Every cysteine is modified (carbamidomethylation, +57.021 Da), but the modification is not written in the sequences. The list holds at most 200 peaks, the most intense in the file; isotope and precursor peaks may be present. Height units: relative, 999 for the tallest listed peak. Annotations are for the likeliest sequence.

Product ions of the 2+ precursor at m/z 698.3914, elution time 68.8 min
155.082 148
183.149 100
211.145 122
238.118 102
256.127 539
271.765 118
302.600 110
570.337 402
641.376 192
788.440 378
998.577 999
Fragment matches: 998.577 = y10+; 256.127 = PGT internal; 570.337 = y6+; 788.440 = y8+; 641.376 = y7+; 155.082 = PG internal; 211.145 = PI internal; 238.118 = PGT-H2O internal; 183.149 = PI-CO internal
Sequences that fit:
1. AAPGTPIFAPAGVAR 90%
Formula: C64H102N18O17; Precursor mass error: +0.9 ppm; Matched intensity: 93%; Bonds covered: 4 of 14; Precursor neutral mass: 1394.768 Da; Order not shown by the fragments: A1-T5, P6-I7, P10-R15

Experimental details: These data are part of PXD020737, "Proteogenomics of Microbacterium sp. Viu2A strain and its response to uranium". Organism of origin: Microbacterium sp. Proteins separated briefly by SDS-PAGE, excised as polyacrylamide bands, trypsin-digested; peptides analysed by nanoLC-MS/MS on a Q Exactive HF with a 180-min gradient. Sample conditions: strain: Viu2A. The proteins had been digested by trypsin. Note that the instrument was Q Exactive HF.